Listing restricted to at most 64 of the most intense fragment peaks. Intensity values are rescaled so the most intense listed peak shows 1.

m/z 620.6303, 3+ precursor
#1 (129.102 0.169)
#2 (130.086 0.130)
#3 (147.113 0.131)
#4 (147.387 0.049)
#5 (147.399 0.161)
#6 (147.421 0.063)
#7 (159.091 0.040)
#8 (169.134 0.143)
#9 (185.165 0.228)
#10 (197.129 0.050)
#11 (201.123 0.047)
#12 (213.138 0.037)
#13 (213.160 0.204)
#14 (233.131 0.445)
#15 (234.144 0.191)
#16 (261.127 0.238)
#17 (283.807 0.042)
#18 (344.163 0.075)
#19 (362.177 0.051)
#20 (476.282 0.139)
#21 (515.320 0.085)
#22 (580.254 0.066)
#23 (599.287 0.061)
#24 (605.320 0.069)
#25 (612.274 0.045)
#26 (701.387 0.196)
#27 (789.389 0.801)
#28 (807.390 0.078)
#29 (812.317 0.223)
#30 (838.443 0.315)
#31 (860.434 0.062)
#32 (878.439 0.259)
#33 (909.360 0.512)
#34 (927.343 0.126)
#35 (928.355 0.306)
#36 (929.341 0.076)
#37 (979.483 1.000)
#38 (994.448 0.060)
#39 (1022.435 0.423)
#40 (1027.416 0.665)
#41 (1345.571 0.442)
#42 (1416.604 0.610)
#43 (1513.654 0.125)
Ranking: {"ERDDYTEIHADAPLSK": 0.99}
PTMs: none
Precursor mass error: -0.3 ppm
Matched intensity: 37%
Protein: Ankyrin repeat domain-containing protein 50 (LOC113502617, A0A7E5WH73)
Protein positions: 378-393
Order not shown by the fragments: E1-E7, A10-D11
Labelled peaks: y1-18 = 129.102, y1-17 = 130.086, y1 = 147.113, y2 = 234.144, y5 = 515.320, b9^2 = 580.254, y7 = 701.387, y8 = 838.443, b7 = 909.360, a8 = 994.448, b8 = 1022.435, b11 = 1345.571, b12 = 1416.604, b13 = 1513.654

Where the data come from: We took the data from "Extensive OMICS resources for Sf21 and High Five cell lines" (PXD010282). Species listed for the study: Spodoptera frugiperda and Trichoplusia ni. Digestion: trypsin. The software merged each recognised isotope cluster into one peak at charge 1.